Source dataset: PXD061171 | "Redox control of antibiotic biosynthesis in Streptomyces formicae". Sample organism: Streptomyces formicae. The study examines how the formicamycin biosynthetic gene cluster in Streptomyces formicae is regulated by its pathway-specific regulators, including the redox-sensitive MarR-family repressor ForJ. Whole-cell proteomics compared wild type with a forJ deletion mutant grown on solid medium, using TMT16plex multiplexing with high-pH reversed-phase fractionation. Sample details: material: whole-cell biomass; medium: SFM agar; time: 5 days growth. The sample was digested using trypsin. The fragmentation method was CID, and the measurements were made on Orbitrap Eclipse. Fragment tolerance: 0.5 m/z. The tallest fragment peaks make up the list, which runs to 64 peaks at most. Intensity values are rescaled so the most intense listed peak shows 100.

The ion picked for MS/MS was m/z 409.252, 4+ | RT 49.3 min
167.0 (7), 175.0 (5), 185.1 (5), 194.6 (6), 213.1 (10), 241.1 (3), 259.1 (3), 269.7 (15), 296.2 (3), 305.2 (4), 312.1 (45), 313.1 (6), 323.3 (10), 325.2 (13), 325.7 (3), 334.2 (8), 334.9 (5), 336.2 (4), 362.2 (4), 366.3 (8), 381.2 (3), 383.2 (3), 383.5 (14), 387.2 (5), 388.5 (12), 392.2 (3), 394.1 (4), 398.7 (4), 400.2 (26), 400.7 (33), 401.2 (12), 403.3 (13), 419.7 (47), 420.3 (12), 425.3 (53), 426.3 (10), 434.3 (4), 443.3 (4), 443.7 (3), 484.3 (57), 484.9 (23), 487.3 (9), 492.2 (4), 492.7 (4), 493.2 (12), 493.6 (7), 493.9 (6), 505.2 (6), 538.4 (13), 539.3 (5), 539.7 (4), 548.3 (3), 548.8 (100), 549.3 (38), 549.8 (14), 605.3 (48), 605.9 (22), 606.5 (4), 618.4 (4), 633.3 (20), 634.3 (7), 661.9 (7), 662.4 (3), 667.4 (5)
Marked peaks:
b4²⁺: 548.8
b3²⁺: 484.3
y3: 425.3
b5²⁺: 605.3
b2²⁺: 419.7
y2: 312.1
y4²⁺: 269.7
y4: 538.4
y3 M+1: 426.3
y3²⁺: 213.1
y5: 667.4
y4 M+1: 539.3
y6²⁺: 398.7
Peptide call: [TMTpro]-TK[TMTpro]EELLHR
Certainty: 0.99
PTMs: a TMTpro tag on the N-terminus and a TMTpro tag on K2
Chemical formula: C60[13C]14H126N16[15N]4O20
Theoretical neutral mass: 1632.9808 Da
Matched intensity: 48%
Measured neutral mass: 1632.979 Da
Residues the ladder does not order: T1-K2, H7-R8